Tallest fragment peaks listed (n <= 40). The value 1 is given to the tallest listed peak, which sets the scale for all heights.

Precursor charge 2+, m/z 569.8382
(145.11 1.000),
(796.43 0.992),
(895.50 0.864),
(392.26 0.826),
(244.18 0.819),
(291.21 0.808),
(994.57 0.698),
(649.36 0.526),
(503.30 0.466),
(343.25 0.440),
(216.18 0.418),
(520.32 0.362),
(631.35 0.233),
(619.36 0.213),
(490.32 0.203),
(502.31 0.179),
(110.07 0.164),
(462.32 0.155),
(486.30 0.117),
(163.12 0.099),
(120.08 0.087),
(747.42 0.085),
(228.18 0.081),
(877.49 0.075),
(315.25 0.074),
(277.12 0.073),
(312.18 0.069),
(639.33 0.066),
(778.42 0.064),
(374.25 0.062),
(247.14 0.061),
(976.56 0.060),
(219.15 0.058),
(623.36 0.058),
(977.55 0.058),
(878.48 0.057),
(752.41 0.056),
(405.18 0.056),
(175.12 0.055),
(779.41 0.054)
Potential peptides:
  [+144.1021]-VVFEQTK[+144.1021] [99%]
Monoisotopic mass: 1137.6637 Da
Error: -1.7 ppm
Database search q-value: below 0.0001
Species: Mus musculus
Peaks accounted for: Imm-F 120.08; intact tag 145.11; a1 216.18; int. VF-28 219.15; b1 244.18; int. VF 247.14; int. FE 277.12; y1 291.21; a2 315.25; b2 343.25; y2-18 374.25; y2 392.26; int. FEQ 405.18; a3 462.32; b3 490.32; y3-18 502.31; y3-17 503.30; y3 520.32; b4 619.36; y4-18 631.35; y4 649.36; b5 747.42; y5-18 778.42; y5-17 779.41; y5 796.43; y6-18 877.49; y6-17 878.48; y6 895.50

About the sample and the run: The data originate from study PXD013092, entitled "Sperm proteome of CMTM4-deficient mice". Species sampled: Mus musculus. Sample details: material: sperm; itraq mix: Cmtm4 knockout and wild type. The proteins had been digested by trypsin. The mass spectrometer was Q Exactive.